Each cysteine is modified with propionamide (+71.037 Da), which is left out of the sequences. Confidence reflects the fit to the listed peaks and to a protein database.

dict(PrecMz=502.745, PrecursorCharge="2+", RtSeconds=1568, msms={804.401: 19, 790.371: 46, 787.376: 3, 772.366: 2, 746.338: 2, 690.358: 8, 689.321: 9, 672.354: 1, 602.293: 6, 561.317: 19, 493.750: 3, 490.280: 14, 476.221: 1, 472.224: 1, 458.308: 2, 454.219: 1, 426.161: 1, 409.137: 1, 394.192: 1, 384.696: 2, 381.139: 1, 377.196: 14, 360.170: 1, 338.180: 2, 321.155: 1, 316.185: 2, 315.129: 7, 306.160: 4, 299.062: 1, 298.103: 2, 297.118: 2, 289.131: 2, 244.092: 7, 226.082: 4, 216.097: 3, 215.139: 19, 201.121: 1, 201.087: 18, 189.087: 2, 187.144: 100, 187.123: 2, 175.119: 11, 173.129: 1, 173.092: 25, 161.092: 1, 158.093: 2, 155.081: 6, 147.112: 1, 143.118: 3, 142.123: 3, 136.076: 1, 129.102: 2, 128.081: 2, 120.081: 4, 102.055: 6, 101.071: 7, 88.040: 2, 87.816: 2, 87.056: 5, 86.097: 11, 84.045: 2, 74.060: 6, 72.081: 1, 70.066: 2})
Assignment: AENEALAMR
Estimated probability: 0.99
Close rivals: none
PTMs: none
Formula: C40H69N13O15S
Calculated monoisotopic mass: 1003.4757 Da
Matched intensity: 40%
Source protein: B-cell receptor-associated protein (BCAP31, Q5E9F1)
Residues: 204-212
Observed mass: 1003.475 Da
Stretches of unproven order: A1-E2
Explained peaks: a2 (173.092); y5 (561.317); y7 (804.401); b2 (201.087); y4 (490.280); y3 (377.196); y1 (175.119); immonium L/I (86.097); y6 (690.358); b3 (315.129); immonium E (102.055); immonium N (87.056); y2 (306.160); y7-NH3 (787.376); b3-NH3 (298.103); immonium E-H2O (84.045); y1-NH3 (158.093); y2-NH3 (289.131); b3-H2O (297.118); y3-NH3 (360.170); b4-H2O (426.161); y6-H2O (672.354); y7-NH3++ (394.192)

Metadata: This sample is of Bos taurus origin. Protein cleavage by trypsin. MS instrument: Q Exactive HF.